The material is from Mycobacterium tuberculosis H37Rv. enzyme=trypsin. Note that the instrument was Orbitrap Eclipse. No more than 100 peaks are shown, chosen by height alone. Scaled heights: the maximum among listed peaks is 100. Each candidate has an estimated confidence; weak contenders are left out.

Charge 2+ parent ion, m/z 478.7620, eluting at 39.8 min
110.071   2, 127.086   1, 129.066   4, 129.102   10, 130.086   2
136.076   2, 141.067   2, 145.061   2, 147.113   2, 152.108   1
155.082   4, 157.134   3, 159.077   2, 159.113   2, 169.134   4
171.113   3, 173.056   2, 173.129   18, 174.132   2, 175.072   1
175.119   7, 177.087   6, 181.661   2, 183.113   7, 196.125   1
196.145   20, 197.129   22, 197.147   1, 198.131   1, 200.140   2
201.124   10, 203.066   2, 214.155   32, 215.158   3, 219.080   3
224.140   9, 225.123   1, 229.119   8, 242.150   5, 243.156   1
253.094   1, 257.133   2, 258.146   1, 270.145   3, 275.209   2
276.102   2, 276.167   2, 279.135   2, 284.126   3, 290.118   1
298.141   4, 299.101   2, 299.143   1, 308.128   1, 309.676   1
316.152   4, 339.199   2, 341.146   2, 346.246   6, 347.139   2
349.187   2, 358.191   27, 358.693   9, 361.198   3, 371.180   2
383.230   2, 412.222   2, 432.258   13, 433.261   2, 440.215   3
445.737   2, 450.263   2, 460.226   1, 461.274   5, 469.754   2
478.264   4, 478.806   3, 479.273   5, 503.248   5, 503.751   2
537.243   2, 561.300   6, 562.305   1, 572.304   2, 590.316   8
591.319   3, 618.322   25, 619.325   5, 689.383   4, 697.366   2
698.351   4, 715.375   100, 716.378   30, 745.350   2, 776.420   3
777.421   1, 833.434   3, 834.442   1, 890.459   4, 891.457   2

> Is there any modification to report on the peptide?
The answer is no.

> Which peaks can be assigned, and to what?
175.119 y(1) +R | 276.167 y(2) +T | 432.258 y(4) +GV | 561.300 y(5) +E | 618.322 y(6) +G | 715.375 y(7) +P | 358.191 y(7)++ | 242.150 b(2) +QL | 697.366 y(7)-H2O | 698.351 y(7)-NH3 | 349.187 y(7)-H2O++ | 224.140 b(2)-H2O | 225.123 b(2)-NH3 | 214.155 a(2) | 469.754 prec-H2O++ | 127.086 internal-PG-CO | 155.082 internal-PG | 173.129 internal-VT-CO | 183.113 internal-VT-H2O | 201.124 internal-VT | 258.146 internal-GVT | 284.126 internal-PGE | 341.146 internal-PGEG | 440.215 internal-PGEGV | 174.132 internal-VT-CO M+1 | 215.158 a(2) M+1 | 243.156 b(2) M+1 | 358.693 y(7)++ M+1 | 433.261 y(4) M+1 | 562.305 y(5) M+1 | 619.325 y(6) M+1 | 716.378 y(7) M+1

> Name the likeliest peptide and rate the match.
- QLPGEGVTR, 99%

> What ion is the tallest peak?
The peak at m/z 715.375 is y(7): the last 7 residues (PGEGVTR), charge 1+.

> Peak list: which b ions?
b2.

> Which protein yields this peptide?
Carboxyltransferase domain-containing protein (Rv0263c, P95220), residues 225 to 233.